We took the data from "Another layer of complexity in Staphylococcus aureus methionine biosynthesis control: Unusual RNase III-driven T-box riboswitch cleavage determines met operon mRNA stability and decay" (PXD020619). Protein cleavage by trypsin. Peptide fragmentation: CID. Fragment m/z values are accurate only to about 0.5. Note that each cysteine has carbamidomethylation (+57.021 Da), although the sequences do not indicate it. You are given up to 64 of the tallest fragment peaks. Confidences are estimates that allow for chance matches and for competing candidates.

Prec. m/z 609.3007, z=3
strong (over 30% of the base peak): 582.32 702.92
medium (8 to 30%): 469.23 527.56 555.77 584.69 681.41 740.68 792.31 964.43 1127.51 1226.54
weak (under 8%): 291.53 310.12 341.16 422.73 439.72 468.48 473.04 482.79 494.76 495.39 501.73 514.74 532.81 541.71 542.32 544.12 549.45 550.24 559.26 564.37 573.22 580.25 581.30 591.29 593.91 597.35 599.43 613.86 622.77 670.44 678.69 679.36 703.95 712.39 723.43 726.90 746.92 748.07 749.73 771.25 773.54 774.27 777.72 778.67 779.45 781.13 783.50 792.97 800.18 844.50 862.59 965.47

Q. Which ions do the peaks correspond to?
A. 469.23 [y4+], 582.32 [y5+ +I], 681.41 [y6+ +V], 844.50 [y7+ +Y], 726.90 [y12++], 792.31 [y13++ +M], 573.22 [b9++], 622.77 [b10++ +V], 679.36 [b11++ +I], 964.43 [b8-H2O+], 1127.51 [b9-H2O+], 1226.54 [b10-H2O+]

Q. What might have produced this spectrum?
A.
1. EIMDHLNEYVIGQEK(+8.01) | 0.99

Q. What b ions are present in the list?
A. b9, b10 and b11.

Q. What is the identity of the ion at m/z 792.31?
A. mz=792.31; ion=y13++; description=the last 13 residues (MDHLNEYVIGQEK), charge 2+